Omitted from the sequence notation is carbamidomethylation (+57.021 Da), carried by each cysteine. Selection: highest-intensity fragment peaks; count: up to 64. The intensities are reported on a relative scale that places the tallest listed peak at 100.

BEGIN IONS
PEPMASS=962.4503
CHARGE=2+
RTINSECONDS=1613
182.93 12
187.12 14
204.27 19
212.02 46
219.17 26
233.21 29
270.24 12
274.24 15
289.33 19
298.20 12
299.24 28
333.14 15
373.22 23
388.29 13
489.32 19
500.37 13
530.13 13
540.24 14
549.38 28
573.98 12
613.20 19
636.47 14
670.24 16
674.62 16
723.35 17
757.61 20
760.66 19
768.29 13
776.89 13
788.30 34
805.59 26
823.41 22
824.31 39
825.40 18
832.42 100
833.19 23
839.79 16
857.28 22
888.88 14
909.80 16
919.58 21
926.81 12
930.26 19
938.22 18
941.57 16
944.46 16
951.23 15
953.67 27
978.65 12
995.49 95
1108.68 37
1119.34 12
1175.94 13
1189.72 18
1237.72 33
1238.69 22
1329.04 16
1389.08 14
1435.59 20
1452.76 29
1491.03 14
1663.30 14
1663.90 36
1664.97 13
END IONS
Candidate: FLPNSQELGNTSSSEGEK (secure, 99%)
Modified residues: none
Formula: C80H126N22O33
Calculated monoisotopic mass: 1922.8858 Da
Explained intensity: 41%
Cleavages seen: 10 of 17
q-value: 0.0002
Observed mass: 1922.886 Da
Order taken from the database: F1-L2, P3-N4, S5-Q6, G9-N10, S14-E15, G16-K18
Peak labels:
- 233.21: a2
- 333.14: y3
- 549.38: y5
- 636.47: y6
- 670.24: b6-17
- 723.35: y7
- 824.31: y8
- 825.40: y8+i
- 832.42: y16^2
- 953.67: parent-18^2
- 995.49: y10
- 1108.68: y11
- 1237.72: y12
- 1238.69: y12+i
- 1452.76: y14
- 1663.90: y16
- 1664.97: y16+i

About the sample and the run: Species in the dataset: Homo sapiens and Human coronavirus OC43. Sample conditions: strain: HEK293; material: cells. Enzymatic digestion was performed using trypsin. How were the spectra acquired? On Orbitrap Fusion Lumos, using HCD. Fragments were measured at unit resolution, so match them within 0.5 m/z.